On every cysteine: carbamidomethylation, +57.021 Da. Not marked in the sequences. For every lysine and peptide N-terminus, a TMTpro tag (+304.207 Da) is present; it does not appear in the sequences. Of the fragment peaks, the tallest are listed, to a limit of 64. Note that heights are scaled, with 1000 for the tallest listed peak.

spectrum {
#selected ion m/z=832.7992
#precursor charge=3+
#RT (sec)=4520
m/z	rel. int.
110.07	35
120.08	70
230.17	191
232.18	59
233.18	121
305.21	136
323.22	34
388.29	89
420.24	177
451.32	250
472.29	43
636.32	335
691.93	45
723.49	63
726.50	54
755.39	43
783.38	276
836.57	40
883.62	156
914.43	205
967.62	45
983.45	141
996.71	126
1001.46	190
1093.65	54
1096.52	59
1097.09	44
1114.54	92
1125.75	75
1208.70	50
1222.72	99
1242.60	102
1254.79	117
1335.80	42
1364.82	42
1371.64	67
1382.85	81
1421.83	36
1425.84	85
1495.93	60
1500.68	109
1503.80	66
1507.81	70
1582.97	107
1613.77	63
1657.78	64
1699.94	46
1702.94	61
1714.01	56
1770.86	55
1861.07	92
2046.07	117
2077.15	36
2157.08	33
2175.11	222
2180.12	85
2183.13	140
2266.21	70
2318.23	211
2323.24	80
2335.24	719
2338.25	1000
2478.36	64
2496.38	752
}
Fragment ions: immonium F 120.08, tag ion 305.21, b1 420.24, y1 451.32, b3 636.32, y6(2+) 691.93, a4 755.39, b4 783.38, y2 883.62, b5 914.43, b6-H2O 983.45, y3 996.71, b6 1001.46, b7-H2O 1096.52, b7 1114.54, y4 1125.75, b8 1242.60, y5 1254.79, b9 1371.64, y6 1382.85, y7 1495.93, b10 1500.68, y8 1582.97, b11 1613.77, y9 1714.01, y10 1861.07, b12 2046.07, y12 2077.15, p 2496.38
Peptide candidates:
* DTDFMSLQEELKK: 99%
PTMs: only the fixed ones
Molecular formula: C92[13C]21H185N19[15N]6O34S
Intensity explained: 50%
Cleavages seen: 11 of 12
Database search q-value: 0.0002
Protein: Sarcolemmal membrane-associated protein (Slmap, P0C219)
Residues: 627-639
Measured neutral mass: 2495.376 Da
Order taken from the database: T2-D3

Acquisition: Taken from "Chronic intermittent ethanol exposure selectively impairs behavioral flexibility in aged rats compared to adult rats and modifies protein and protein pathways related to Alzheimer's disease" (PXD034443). Derived from Rattus norvegicus. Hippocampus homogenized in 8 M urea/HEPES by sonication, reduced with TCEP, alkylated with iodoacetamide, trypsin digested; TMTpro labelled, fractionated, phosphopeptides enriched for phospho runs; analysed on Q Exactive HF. The sample: material: hippocampus; time: aged (70 weeks old at start); tmt mix: ethanol gavage and water gavage rats; fraction: 1. Digestion protease: trypsin. MS instrument: Q Exactive HF.